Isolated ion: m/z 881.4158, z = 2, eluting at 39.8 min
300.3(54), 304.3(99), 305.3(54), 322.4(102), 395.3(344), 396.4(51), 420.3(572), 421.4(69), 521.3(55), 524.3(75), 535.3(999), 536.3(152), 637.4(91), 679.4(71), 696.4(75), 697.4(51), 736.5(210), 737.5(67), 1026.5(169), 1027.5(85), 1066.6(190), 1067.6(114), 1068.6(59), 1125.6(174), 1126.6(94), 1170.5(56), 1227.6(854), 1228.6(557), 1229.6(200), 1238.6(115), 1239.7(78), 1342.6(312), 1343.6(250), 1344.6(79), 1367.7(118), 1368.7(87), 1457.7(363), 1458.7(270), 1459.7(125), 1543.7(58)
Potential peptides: {"[+304.2054]-DDGSW[+31.9898]EVIEGYR": 0.90}
Formula: C69[13C]7H112N19[15N]O28
Calculated mass: 1760.8160 Da
Fragment ions: 395.3: y3 | 524.3: y4 | 637.4: y5 | 736.5: y6 | 1170.5: y9 | 1227.6: y10 | 1342.6: y11 | 420.3: b1 | 535.3: b2 | 679.4: b4 | 1026.5: b6 | 1125.6: b7 | 1238.6: b8 | 1367.7: b9 | 1066.6: y8-NH3 | 396.4: y3+i | 421.4: b1+i | 536.3: b2+i | 737.5: y6+i | 1027.5: b6+i | 1067.6: y8-NH3+i | 1126.6: b7+i | 1228.6: y10+i | 1239.7: b8+i | 1343.6: y11+i | 1368.7: b9+i

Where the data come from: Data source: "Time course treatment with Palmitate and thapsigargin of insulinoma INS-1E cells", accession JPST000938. Species: Rattus rattus. Experimental condition: material: INS-1E insulinoma cells; strain: INS-1E. Digestion protease: trypsin. The measurements used LTQ Orbitrap Velos as the mass spectrometer and CID for fragmentation. Fragment m/z values are accurate only to about 0.5.